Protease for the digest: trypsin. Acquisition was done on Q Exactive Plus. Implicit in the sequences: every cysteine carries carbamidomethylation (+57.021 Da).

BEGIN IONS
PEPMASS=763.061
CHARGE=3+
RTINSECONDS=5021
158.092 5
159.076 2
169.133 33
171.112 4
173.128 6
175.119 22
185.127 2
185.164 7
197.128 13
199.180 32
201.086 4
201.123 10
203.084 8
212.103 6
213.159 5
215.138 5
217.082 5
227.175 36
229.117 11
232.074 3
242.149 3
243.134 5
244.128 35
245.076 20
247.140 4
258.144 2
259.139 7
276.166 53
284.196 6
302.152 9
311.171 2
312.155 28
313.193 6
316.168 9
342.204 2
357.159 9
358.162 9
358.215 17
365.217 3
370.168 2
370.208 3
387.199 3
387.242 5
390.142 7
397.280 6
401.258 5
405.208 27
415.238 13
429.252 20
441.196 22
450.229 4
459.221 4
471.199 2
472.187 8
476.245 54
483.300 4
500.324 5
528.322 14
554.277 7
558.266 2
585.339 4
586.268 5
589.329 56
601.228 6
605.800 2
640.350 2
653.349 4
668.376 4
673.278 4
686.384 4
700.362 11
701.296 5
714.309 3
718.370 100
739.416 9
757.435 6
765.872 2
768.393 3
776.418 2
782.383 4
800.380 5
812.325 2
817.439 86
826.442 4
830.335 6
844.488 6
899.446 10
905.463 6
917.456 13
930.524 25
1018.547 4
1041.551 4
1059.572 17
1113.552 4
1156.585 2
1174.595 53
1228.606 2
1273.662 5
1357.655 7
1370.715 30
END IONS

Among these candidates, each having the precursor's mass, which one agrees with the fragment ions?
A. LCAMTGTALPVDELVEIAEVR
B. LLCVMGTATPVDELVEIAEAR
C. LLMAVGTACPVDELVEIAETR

Result: C, LLMAVGTACPVDELVEIAETR. Matched ions (b and y): 1 for A, 3 for B and 22 for C.

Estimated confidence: near certain
Matched peaks:
- y1 +R, 175.119
- y2 +T, 276.166
- y3 +E, 405.208
- y4 +A, 476.245
- y5 +I, 589.329
- y6 +E, 718.370
- y7 +V, 817.439
- y8 +L, 930.524
- y9 +E, 1059.572
- y10 +D, 1174.595
- y11 +V, 1273.662
- y12 +P, 1370.715
- y13^2 +C, 765.872
- b2 +LL, 227.175
- b3 +M, 358.215
- b4 +A, 429.252
- b5 +V, 528.322
- b6 +G, 585.339
- b7 +T, 686.384
- b9 +AC, 917.456
- b12 +PVD, 1228.606
- b13 +E, 1357.655
- y1-NH3, 158.092
- y2-NH3, 259.139
- y3-H2O, 387.199
- y4-NH3, 459.221
- y6-H2O, 700.362
- y9-H2O, 1041.551
- y10-H2O, 1156.585
- b7-H2O, 668.376
- b8-H2O, 739.416
- b9-H2O, 899.446
- a2, 199.180
- a4, 401.258
- a5, 500.324
- internal GT, 159.076
- internal PV-CO, 169.133
- internal AV, 171.112
- internal IA, 185.127
- internal LV-CO, 185.164
- internal PV, 197.128
- internal AE, 201.086
- internal VE-CO, 201.123
- internal MA, 203.084
- internal LV, 213.159
- internal EL-CO, 215.138
- internal DE-CO, 217.082
- internal VE, 229.117
- internal AC, 232.074
- internal EL, 243.134
- internal DE, 245.076
- internal VGT, 258.144
- internal MAV, 302.152
- internal PVD, 312.155
- internal LMA, 316.168
- internal ELV, 342.204
- internal CPV, 357.159
- internal DEL, 358.162
- internal GTAC, 390.142
- internal LMAV, 415.238
- internal PVDE, 441.196
- internal CPVD, 472.187
- internal PVDEL, 554.277
- internal PVDELV, 653.349